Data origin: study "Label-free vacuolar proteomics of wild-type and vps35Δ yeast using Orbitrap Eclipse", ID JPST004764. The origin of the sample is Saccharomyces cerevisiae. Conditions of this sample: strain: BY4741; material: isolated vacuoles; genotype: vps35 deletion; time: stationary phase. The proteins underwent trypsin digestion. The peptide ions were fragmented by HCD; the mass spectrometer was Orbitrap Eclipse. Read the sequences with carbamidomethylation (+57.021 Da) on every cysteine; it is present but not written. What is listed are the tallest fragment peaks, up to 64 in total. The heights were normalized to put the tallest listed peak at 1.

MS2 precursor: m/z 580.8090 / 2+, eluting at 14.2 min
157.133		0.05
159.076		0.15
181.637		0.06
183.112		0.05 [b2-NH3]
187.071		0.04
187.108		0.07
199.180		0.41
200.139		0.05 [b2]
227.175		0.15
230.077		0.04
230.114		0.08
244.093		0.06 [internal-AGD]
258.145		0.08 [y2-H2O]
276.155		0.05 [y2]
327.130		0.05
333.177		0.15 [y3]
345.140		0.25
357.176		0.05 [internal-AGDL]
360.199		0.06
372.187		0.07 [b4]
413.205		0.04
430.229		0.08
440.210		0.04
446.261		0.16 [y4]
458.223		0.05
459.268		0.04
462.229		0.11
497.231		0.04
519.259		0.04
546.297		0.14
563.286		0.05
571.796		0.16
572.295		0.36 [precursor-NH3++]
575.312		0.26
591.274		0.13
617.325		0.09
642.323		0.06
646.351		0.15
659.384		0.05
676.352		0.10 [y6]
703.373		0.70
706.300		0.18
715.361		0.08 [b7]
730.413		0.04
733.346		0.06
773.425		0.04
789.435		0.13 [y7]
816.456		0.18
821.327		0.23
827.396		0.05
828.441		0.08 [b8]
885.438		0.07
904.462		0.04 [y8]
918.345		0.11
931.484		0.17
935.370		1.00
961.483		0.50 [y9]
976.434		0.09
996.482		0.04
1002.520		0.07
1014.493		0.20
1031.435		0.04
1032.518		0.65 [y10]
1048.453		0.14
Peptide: KAGDLTEIGEK (prob. 99%)
Modifications: none
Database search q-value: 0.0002
Species: Saccharomyces cerevisiae
Termini: one end was not made by the enzyme
Order taken from the database: T6-E7, E10-K11